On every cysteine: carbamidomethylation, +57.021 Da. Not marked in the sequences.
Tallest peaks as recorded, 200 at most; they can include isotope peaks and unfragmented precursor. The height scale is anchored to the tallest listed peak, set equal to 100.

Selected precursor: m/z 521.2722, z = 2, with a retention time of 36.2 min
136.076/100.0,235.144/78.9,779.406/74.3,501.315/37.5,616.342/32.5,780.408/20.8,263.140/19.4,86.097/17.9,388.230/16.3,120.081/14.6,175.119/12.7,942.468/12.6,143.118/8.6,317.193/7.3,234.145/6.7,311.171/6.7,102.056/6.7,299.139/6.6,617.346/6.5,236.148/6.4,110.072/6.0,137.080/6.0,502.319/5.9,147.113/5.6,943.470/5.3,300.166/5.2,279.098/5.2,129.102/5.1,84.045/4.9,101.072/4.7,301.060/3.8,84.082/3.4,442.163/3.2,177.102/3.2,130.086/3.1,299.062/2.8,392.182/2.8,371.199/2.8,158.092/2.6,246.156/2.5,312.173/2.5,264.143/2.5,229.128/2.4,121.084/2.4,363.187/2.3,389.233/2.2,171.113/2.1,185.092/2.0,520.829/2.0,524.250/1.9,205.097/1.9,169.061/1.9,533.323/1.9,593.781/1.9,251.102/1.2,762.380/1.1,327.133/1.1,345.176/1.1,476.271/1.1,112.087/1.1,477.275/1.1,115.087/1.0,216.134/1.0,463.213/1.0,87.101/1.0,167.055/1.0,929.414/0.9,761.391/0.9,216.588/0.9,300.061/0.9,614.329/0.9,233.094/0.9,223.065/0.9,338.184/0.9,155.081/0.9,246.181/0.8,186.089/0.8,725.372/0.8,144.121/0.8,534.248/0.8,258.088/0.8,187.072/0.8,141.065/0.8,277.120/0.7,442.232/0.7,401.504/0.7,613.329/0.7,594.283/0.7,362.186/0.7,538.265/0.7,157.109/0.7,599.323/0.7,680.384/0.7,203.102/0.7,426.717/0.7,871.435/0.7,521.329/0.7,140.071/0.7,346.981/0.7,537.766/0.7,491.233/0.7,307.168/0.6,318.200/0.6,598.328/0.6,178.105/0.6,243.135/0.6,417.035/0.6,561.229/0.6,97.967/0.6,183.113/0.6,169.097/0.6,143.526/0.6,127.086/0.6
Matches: {"VYYDLAAAR": "99%"}
Mass error: +0.7 ppm
Matched intensity: 77%
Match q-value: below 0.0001
Taxon: Frankia alni
Order not shown by the fragments: none
Assigned peaks: 136.076 is imm Y | 235.144 is a_2 | 779.406 is y_7 | 501.315 is y_5 | 616.342 is y_6 | 780.408 is y_7 isotope | 263.140 is b_2 | 86.097 is imm L/I | 388.230 is y_4 | 175.119 is y_1 | 942.468 is y_8 | 317.193 is y_3 | 299.139 is int. YY-CO | 617.346 is y_6 isotope | 236.148 is a_2 isotope | 137.080 is imm Y isotope | 502.319 is y_5 isotope | 943.470 is y_8 isotope | 300.166 is y_3-NH3 | 279.098 is int. YD | 442.163 is int. YYD | 392.182 is int. YDL | 158.092 is y_1-NH3 | 246.156 is y_2 | 264.143 is b_2 isotope | 229.128 is y_2-NH3 | 389.233 is y_4 isotope | 251.102 is int. YD-CO | 762.380 is y_7-NH3 | 327.133 is int. YY | 112.087 is imm R-NH3 | 87.101 is imm L/I isotope | 761.391 is y_7-H2O | 157.109 is y_1-H2O | 318.200 is y_3 isotope | 598.328 is y_6-H2O

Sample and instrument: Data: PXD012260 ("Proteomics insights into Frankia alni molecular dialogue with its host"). Material from Frankia alni ACN14a was analysed. Protein cleavage by trypsin. Spectra from Q Exactive.